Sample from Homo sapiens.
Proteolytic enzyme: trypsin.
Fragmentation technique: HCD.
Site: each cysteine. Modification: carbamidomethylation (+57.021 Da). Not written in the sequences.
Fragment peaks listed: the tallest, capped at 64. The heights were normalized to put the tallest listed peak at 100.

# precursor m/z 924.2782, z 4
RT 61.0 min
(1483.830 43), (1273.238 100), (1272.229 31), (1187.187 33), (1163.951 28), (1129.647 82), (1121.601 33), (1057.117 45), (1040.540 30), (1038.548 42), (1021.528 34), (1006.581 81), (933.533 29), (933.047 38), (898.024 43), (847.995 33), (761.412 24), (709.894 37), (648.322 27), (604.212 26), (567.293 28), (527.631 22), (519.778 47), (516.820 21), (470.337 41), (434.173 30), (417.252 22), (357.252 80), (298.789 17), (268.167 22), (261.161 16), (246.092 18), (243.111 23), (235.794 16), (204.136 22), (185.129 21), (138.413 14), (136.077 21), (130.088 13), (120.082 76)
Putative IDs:
* QNLPNLMNLIATIFVFAVVIYFQGFRVDLPIK (90%)
Modifications: none; Formula: C178H277N41O42S; Monoisotopic mass: 3693.0521 Da; Mass error: +8.6 ppm; Share of listed intensity explained: 50%; Bonds covered: 10 of 31; Organism: Homo sapiens; Measured neutral mass: 3693.084 Da
Peak annotations: 120.082 F immonium, 130.088 y1-NH3, 136.077 Y immonium, 185.129 internal IA, 243.111 b2, 246.092 internal MN, 261.161 internal IF, 357.252 y3, 417.252 internal VFAV, 470.337 y4, 567.293 b5, 847.995 y14++, 933.047 y16++, 1006.581 y17++, 1021.528 b9-NH3, 1038.548 b9, 1129.647 y19++, 1272.229 y22++